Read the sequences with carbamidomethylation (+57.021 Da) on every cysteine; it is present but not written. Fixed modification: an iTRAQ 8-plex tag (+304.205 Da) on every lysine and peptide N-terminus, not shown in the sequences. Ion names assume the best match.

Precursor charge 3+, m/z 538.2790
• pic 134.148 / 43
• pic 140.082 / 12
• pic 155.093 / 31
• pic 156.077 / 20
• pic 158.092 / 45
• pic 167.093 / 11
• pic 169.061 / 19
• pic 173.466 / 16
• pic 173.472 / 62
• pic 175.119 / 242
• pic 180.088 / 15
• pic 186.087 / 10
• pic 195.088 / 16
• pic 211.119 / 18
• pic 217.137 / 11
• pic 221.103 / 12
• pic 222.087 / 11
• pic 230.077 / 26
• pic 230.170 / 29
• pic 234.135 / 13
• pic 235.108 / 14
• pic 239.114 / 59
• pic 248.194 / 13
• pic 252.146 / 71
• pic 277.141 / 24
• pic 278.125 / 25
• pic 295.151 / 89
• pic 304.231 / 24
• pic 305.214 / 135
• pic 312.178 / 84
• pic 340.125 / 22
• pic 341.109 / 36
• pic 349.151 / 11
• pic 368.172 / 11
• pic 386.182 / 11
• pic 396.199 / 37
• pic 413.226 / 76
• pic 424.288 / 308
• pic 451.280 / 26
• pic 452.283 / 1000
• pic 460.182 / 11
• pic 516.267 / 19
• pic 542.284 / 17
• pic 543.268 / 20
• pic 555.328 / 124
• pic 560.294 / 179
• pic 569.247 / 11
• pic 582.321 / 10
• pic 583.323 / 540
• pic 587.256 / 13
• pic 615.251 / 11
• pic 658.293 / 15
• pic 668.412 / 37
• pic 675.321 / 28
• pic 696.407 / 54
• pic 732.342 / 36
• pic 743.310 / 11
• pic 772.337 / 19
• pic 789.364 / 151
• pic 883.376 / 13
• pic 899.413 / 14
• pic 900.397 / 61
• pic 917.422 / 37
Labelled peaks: {"y(1) +R": 175.12, "y(2) +H": 312.18, "y(3) +T": 413.23, "y(4) +F": 560.29, "y(5) +D": 675.32, "y(6) +G": 732.34, "y(7) +G": 789.36, "y(8) +Q": 917.42, "b(1) +F": 452.28, "b(2) +M": 583.32, "b(3) +I": 696.41, "y(1)-NH3": 158.09, "y(2)-NH3": 295.15, "y(3)-NH3": 396.20, "y(4)-H2O": 542.28, "y(4)-NH3": 543.27, "y(5)-NH3": 658.29, "y(7)-NH3": 772.34, "y(7)-H2O++": 386.18, "y(8)-H2O": 899.41, "y(8)-NH3": 900.40, "a(1)": 424.29, "a(2)": 555.33, "a(3)": 668.41, "QG internal": 186.09, "TH-CO internal": 211.12, "TH-H2O internal": 221.10, "GGD internal": 230.08, "TH internal": 239.11, "whole tag": 305.21}
Peptide candidates:
1. FMIQGGDFTHR (99%)
PTMs: only the fixed ones | Molecular formula: C65[13C]7H109N20[15N]O19S | Calculated mass: 1611.8135 Da | Cleavages seen: 10 of 10 | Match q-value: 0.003 | Precursor neutral mass: 1611.815 Da | Termini: one end was not made by the enzyme

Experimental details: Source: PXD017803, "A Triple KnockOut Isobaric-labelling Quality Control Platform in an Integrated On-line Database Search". The sample comes from Saccharomyces cerevisiae. Peptides were generated by digestion with trypsin. For these spectra the fragmentation method was HCD.